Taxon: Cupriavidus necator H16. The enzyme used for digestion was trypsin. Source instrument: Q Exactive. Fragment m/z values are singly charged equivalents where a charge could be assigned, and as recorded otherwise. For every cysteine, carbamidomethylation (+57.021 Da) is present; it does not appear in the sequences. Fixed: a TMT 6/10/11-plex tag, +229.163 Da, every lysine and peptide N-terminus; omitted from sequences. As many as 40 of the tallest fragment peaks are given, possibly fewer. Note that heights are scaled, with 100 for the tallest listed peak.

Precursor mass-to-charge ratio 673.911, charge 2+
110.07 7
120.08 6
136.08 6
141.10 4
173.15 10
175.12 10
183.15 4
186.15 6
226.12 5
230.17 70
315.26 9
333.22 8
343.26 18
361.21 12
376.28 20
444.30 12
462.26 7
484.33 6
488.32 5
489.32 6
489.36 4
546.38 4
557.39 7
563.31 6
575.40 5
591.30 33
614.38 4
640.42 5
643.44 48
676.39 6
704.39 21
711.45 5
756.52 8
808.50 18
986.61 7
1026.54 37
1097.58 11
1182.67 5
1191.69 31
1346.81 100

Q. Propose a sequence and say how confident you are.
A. MTELPGLK
Probability correct: 0.99
Other candidates: n/a

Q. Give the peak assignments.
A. 1346.81 -> precursor; 230.17 -> intact tag; 643.44 -> y4; 591.30 -> b3; 704.39 -> b4; 376.28 -> y1; 361.21 -> b1; 333.22 -> a1; 756.52 -> y5; 986.61 -> y7; 462.26 -> b2; 563.31 -> a3; 676.39 -> a4; 546.38 -> y3; 489.36 -> y2

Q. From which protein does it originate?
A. Isovaleryl-CoA dehydrogenase, mitochondrial (ivd1, Q0KFA2), residues 1 to 8.